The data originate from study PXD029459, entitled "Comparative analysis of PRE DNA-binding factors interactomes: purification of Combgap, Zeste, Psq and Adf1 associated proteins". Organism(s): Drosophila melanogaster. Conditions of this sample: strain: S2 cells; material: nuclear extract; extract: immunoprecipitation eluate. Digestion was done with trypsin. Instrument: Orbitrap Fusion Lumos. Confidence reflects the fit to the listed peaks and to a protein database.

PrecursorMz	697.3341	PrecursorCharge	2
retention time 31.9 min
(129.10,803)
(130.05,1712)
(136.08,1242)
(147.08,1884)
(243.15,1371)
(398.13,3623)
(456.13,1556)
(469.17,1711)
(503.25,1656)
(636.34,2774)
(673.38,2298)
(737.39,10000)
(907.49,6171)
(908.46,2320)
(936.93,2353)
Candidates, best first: {"EGNDAGITALASM(+15.99)K": "60%"}
Matched peaks: 129.10 (y1-H2O) | 398.13 (b4-H2O) | 469.17 (b5-H2O) | 636.34 (y6) | 673.38 (y7-CH4SO) | 737.39 (y7) | 907.49 (y9)